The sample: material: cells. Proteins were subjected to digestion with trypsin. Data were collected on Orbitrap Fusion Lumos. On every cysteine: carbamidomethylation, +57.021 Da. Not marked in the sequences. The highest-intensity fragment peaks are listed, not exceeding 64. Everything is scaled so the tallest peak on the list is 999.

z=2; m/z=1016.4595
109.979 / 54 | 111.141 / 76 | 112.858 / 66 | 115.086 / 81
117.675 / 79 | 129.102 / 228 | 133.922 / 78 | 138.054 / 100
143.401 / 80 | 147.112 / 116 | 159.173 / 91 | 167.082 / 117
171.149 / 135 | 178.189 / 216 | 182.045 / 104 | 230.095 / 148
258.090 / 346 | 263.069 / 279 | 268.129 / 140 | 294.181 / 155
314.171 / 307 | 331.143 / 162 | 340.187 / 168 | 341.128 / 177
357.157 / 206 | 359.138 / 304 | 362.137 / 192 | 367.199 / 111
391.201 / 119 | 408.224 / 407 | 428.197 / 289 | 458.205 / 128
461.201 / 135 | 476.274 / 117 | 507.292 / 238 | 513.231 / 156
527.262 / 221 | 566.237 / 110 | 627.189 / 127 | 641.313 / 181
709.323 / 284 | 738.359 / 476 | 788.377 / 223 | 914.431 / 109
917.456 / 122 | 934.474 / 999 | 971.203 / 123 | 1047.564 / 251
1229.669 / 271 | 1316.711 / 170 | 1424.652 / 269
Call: VVDM(ox)FGCCLPVCAVNFK, probability 99%
Formula: C88H138N22O25S4; Theoretical neutral mass: 2030.9086 Da; Bonds covered: 10 of 16; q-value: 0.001; Neutral mass: 2030.904 Da
Ions assigned: 147.112 is y1+ | 294.181 is y2+ | 408.224 is y3+ | 507.292 is y4+ | 738.359 is y6+ | 934.474 is y8+ | 1047.564 is y9+ | 1424.652 is y12+ | 314.171 is b3+ | 461.201 is b4+ | 129.102 is y1-H2O+ | 391.201 is y3-NH3+ | 917.456 is y8-NH3+ | 171.149 is a2+ | 331.143 is internal-VCA | 357.157 is internal-PVC | 362.137 is internal-VDM(ox) | 428.197 is internal-PVCA | 527.262 is internal-PVCAV